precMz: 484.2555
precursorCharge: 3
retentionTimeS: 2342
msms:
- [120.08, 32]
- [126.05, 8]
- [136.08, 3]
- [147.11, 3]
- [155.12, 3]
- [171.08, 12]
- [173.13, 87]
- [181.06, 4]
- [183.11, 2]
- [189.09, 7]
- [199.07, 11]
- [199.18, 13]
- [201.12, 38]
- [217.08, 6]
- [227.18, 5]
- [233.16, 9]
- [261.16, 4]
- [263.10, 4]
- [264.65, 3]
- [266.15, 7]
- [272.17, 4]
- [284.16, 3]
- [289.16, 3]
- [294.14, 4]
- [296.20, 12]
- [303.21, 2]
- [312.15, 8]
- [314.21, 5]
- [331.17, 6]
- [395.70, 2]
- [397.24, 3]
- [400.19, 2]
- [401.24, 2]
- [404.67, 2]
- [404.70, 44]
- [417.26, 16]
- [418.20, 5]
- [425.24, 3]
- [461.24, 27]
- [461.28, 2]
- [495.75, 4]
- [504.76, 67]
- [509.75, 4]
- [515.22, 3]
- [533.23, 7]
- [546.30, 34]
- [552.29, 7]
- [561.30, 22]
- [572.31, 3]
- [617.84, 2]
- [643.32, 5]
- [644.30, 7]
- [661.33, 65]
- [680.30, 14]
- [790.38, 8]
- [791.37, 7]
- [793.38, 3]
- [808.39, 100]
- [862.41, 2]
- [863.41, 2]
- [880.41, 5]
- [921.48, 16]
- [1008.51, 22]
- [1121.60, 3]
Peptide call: ESLLSLFDENRK
ID confidence: 0.99
Mods: none; Monoisotopic mass: 1449.7464 Da; Mass error: -1.2 ppm; Matched intensity: 88%; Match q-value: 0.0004; Measured neutral mass: 1449.745 Da
Annotated peaks: 120.08 (immonium F) | 147.11 (y1) | 173.13 (internal SL-CO) | 183.11 (internal SL-H2O) | 189.09 (a2) | 199.07 (b2-H2O) | 199.18 (internal LL-CO) | 201.12 (internal SL) | 217.08 (b2) | 227.18 (internal LL) | 233.16 (internal LF-CO) | 261.16 (internal LF) | 263.10 (internal FD) | 264.65 (y4-H2O 2+) | 296.20 (internal SLL-H2O) | 303.21 (y2) | 312.15 (b3-H2O) | 314.21 (internal SLL) | 331.17 (y5 2+) | 395.70 (y6-H2O 2+) | 400.19 (internal ENR) | 401.24 (internal SLLS) | 404.70 (y6 2+) | 417.26 (y3) | 425.24 (b4-H2O) | 461.24 (y7 2+) | 461.28 (internal LSLF) | 495.75 (y8-H2O 2+) | 504.76 (y8 2+) | 515.22 (internal DENR) | 546.30 (y4) | 552.29 (y9-H2O 2+) | 561.30 (y9 2+) | 617.84 (y10 2+) | 643.32 (y5-H2O) | 644.30 (y5-NH3) | 661.33 (y5) | 790.38 (y6-H2O) | 791.37 (y6-NH3) | 808.39 (y6) | 921.48 (y7) | 1008.51 (y8) | 1121.60 (y9)

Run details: The protein sample was treated with trypsin for digestion. MS/MS acquired on Orbitrap Fusion.